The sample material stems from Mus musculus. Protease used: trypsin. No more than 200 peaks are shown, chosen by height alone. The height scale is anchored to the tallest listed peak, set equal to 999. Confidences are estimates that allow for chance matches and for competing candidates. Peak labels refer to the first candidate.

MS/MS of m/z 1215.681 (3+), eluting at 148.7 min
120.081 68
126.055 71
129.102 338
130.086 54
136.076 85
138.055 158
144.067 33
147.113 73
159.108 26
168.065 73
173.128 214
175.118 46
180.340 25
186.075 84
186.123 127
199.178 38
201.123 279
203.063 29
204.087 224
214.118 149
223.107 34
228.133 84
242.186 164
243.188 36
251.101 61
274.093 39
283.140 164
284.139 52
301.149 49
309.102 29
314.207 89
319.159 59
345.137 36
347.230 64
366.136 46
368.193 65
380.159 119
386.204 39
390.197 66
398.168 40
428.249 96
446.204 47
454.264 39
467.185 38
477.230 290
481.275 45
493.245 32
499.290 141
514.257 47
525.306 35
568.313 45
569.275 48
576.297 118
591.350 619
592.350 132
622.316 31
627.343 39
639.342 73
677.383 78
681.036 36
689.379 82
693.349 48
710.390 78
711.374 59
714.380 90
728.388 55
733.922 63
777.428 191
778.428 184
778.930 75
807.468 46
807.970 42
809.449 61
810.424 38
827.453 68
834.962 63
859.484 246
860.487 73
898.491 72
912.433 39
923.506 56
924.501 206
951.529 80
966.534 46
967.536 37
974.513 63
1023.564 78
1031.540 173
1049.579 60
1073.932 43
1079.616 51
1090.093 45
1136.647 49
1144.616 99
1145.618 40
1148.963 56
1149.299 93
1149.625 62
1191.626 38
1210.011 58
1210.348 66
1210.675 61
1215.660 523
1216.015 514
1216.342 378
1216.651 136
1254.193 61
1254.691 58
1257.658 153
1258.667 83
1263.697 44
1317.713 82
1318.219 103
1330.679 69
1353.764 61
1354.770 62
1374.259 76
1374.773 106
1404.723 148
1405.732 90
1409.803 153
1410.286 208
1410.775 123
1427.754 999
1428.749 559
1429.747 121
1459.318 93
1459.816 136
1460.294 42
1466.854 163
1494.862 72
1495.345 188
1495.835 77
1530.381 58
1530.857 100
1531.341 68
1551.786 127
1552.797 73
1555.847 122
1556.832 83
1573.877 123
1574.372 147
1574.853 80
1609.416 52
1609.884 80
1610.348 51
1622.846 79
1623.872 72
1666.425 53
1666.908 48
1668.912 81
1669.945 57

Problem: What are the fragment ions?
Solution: 147.11 is y1; 319.16 is y3; 390.20 is y4; 477.23 is y5; 576.30 is y6; 689.38 is y7; 859.48 is y9; 974.51 is y10; 1031.54 is y11; 1144.62 is y12; 1330.68 is y13; 1427.75 is y14; 714.38 is y14 2+; 1555.85 is y15; 1668.91 is y16; 834.96 is y16 2+; 1090.09 is y20 2+; 1317.71 is y24 2+; 1374.26 is y25 2+; 1409.80 is y26 2+; 1459.32 is y27 2+; 1494.86 is y28 2+; 1530.38 is y29 2+; 1573.88 is y30 2+; 1609.42 is y31 2+; 1666.43 is y32 2+; 201.12 is b2; 314.21 is b3; 428.25 is b4; 499.29 is b5; 728.39 is b8; 827.45 is b9; 898.49 is b10; 1353.76 is b14; 677.38 is b14 2+; 1466.85 is b15; 733.92 is b15 2+; 807.47 is b16 2+; 129.10 is y1-H2O; 130.09 is y1-NH3; 301.15 is y3-H2O; 481.28 is b5-H2O; 568.31 is b6-H2O; 639.34 is b7-H2O; 710.39 is b8-H2O; 711.37 is b8-NH3; 809.45 is b9-H2O; 810.42 is b9-NH3; 923.51 is b18-H2O 2+; 173.13 is a2; 1210.01 is parent-NH3 3+; 223.11 is YS-CO internal; 228.13 is LN internal; 242.19 is LK internal; 251.10 is YS internal; 284.14 is PW internal; 380.16 is FYS-H2O internal; 386.20 is LNAS internal; 398.17 is FYS internal; 569.28 is PWLGD internal; 120.08 is imm F; 136.08 is imm Y; 243.19 is LK internal 13C; 807.97 is b16 2+ 13C; 860.49 is y9 13C; 1145.62 is y12 13C; 1210.35 is parent-NH3 3+ 13C; 1210.68 is parent-NH3 3+ 13C2; 1318.22 is y24 2+ 13C; 1354.77 is b14 13C; 1428.75 is y14 13C; 1429.75 is y14 13C2; 1459.82 is y27 2+ 13C; 1574.37 is y30 2+ 13C

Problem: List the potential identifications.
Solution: SILNASAAVALKDVIFYSILKPWLGDGLLVSAGDK
P(correct): 99%
Alternative assignments: none

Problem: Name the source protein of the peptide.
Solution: Leukotriene-B4 omega-hydroxylase 3 (Cyp4f14, Q9EP75), residues 109 to 143.

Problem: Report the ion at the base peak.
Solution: m/z 1427.754 is labelled y14, which refers to the last 14 residues (PWLGDGLLVSAGDK), charge 1+.

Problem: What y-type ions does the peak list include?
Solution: y1, y3, y4, y5, y6, y7, y9, y10, y11, y12, y13, y14, y15, y16, y20, y24, y25, y26, y27, y28, y29, y30, y31 and y32.

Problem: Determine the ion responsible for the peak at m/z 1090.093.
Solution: Ion y20 2+ is the peak at m/z 1090.093: the last 20 residues (FYSILKPWLGDGLLVSAGDK), charge 2+.